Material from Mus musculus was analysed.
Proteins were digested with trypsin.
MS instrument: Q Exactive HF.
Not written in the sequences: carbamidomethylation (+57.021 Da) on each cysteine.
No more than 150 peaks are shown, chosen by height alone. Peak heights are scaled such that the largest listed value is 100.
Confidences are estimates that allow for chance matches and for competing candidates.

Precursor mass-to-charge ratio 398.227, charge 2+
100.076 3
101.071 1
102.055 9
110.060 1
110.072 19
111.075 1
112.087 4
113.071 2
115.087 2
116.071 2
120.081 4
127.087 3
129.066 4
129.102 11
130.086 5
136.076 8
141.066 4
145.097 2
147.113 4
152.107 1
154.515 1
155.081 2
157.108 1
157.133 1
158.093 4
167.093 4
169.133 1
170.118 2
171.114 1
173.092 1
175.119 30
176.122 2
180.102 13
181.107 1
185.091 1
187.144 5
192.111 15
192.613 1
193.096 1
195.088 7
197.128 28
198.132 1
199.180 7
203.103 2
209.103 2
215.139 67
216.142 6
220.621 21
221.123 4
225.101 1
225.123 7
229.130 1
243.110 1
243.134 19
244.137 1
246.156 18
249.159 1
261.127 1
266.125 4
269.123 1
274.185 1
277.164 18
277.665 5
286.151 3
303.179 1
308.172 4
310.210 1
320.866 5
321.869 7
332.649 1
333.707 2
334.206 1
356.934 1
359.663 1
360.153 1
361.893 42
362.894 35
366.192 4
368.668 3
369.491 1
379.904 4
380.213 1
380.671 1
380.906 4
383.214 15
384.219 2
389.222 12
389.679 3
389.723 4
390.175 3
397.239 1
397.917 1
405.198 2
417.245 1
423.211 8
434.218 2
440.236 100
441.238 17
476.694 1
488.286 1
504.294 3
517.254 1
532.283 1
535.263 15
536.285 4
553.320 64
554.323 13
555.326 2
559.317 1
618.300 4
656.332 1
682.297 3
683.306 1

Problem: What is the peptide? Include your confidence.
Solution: ELIGHAR (high, 99%)

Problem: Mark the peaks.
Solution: a1 102.055, imm H 110.072, imm H M+1 111.075, imm R-17 112.087, y1-18 157.108, y1-17 158.093, internal-GH-28 167.093, internal-IG 171.114, y1 175.119, y1 M+1 176.122, internal-HA-28 181.107, internal-GH 195.088, internal-HA 209.103, a2 215.139, a2 M+1 216.142, y4^2+ 220.621, y4^2+ M+1 221.123, b2-18 225.123, y2-17 229.130, b2 243.134, b2 M+1 244.137, y2 246.156, internal-GHA 266.125, y5^2+ 277.164, y5^2+ M+1 277.665, internal-IGH 308.172, y6^2+ 333.707, y6^2+ M+1 334.206, y3-17 366.192, y3 383.214, y3 M+1 384.219, parent-18^2+ 389.222, parent-18^2+ M+1 389.723, y4-17 423.211, y4 440.236, y4 M+1 441.238, b5-18 532.283, y5 553.320, y5 M+1 554.323, y5 M+2 555.326

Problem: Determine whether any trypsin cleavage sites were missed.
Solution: Count: 0.

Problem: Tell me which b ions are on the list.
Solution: b2.

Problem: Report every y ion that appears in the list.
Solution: y1, y2, y3, y4, y5 and y6.